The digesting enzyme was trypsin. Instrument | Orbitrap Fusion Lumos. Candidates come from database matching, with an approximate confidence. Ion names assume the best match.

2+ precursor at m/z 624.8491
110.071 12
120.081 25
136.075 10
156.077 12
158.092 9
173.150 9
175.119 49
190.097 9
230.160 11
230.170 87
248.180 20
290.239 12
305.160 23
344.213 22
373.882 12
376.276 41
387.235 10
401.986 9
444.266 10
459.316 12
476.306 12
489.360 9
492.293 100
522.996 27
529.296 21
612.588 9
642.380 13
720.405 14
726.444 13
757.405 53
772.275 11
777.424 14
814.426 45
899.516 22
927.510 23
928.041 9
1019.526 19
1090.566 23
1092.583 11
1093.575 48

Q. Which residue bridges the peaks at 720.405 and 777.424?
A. Subtraction gives 57.019, which matches the residue mass of glycine (G) (57.021).

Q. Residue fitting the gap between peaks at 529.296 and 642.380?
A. The two peaks differ by 113.084; this matches leucine or isoleucine (L/I), residue mass 113.084.

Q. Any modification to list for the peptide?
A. Yes. Modification(s): a TMT 6/10/11-plex tag on the N-terminus.

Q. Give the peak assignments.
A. {"175.12": "y1 +R", "492.29": "y4 +GLF", "720.41": "y6 +LD", "777.42": "y7 +G", "344.21": "b1 +[TMT6plex]-N", "529.30": "b3 +QG", "642.38": "b4 +L", "757.41": "b5 +D", "814.43": "b6 +G", "927.51": "b7 +L", "158.09": "y1-NH3", "305.16": "y2-NH3", "899.52": "a7", "120.08": "imm. F", "230.17": "cleaved tag"}

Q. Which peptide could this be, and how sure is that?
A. [TMT6plex]-NQGLDGLFR 99%